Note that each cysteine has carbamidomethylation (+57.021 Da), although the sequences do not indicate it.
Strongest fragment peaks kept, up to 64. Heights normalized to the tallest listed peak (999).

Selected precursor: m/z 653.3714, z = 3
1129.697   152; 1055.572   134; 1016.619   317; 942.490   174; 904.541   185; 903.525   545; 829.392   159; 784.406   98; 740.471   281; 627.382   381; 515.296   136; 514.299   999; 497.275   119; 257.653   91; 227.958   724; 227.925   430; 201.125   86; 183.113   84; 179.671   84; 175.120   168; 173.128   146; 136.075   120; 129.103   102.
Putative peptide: LSAENEGKLIYILPLER
Conf.: 0.99
Calculated mass: 1957.0884 Da
Mass error: +2.0 ppm
Backbone bonds with an ion: 8 of 16
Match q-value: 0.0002
Order taken from the database: L1-S2, A3-K8, P14-E16
Assigned peaks: 136.075 -> imm(Y) | 173.128 -> a2 | 175.120 -> y1 | 183.113 -> b2-H2O | 201.125 -> b2 | 257.653 -> y4 2+ | 497.275 -> y4-NH3 | 514.299 -> y4 | 627.382 -> y5 | 740.471 -> y6 | 903.525 -> y7 | 942.490 -> b9 | 1016.619 -> y8 | 1055.572 -> b10 | 1129.697 -> y9

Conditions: Species listed for the study: Mus musculus and Heterocephalus glaber. Sample conditions: extract: in-gel tryptic digest. Peptides were produced with trypsin as the protease. For these measurements the instrument was Orbitrap Exploris 480 and fragmentation was done by HCD.